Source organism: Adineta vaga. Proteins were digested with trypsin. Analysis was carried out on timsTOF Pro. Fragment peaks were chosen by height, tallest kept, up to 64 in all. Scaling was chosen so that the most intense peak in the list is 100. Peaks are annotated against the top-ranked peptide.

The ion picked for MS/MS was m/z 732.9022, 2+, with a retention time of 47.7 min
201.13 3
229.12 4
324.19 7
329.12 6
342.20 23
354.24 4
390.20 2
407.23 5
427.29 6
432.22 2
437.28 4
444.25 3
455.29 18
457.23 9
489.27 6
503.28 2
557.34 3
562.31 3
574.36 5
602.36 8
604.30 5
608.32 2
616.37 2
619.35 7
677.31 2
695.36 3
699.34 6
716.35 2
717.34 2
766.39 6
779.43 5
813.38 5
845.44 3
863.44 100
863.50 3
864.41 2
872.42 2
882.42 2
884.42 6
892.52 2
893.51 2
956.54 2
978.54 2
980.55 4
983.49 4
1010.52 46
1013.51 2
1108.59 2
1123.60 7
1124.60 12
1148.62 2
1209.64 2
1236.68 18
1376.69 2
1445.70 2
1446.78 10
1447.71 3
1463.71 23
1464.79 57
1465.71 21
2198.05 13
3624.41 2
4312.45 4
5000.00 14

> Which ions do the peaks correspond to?
mz,ion
407.23,y3+
695.36,y5+
766.39,y6+
863.44,y7+
432.22,y7++
1010.52,y8+
1123.60,y9+
562.31,y9++
1236.68,y10+
229.12,b2+
342.20,b3+
455.29,b4+
602.36,b5+
390.20,y3-NH3+
324.19,b3-H2O+
437.28,b4-H2O+
201.13,a2+
427.29,a4+
574.36,a5+
1464.79,precursor+
457.23,int. PAC[+57.0215]K

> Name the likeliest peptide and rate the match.
EVLLFPAC[+57.0215]KPYK
Match probability: 0.99

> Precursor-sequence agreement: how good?
With a calculated m/z of 732.8996, the error comes to +3.5 ppm.

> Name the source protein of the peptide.
Lysine--tRNA ligase (XAT740_LOCUS18124, A0A814NPG5, Adineta ricciae), residues 922 to 933; it is shared, with other genes numbering 8.